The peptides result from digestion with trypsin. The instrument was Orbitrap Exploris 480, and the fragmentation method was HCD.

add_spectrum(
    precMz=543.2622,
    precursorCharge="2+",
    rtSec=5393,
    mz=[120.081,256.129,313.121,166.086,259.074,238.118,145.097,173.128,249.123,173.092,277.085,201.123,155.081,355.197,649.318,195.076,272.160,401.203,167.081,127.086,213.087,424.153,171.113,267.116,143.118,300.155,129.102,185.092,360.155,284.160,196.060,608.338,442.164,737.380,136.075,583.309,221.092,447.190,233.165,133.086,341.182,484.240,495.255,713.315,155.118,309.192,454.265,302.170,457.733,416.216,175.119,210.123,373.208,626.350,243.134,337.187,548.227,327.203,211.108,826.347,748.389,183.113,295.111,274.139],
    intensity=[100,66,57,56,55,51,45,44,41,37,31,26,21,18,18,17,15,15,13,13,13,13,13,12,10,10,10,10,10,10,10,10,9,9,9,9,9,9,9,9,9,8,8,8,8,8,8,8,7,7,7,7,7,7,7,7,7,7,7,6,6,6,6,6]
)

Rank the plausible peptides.
ATTVTGLEM[+15.9949]F [99%]

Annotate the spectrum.
immonium F 120.081 | b3-18 256.129 | y2 313.121 | y1 166.086 | int EM[+15.9949]-18 259.074 | a2 145.097 | int TV-28 173.128 | y2-64 249.123 | b2 173.092 | int EM[+15.9949] 277.085 | int TV 201.123 | b2-18 155.081 | b4-18 355.197 | y6-64 649.318 | int TGL 272.160 | int TGLE 401.203 | y3-18 424.153 | int GL 171.113 | int GL-28 143.118 | int GLE 300.155 | int TTV-18 284.160 | y3 442.164 | int GLEM[+15.9949] 447.190 | y6 713.315 | int TTV 302.170 | b4 373.208 | b7-18 626.350 | int LE 243.134 | y7-64 748.389 | int TV-18 183.113 | y2-18 295.111 | b3 274.139

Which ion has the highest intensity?
The peak at m/z 120.081 is the ion immonium F, which here means the immonium ion of phenylalanine.

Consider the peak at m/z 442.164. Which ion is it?
m/z 442.164: y3, the last 3 residues (EMF), charge 1+.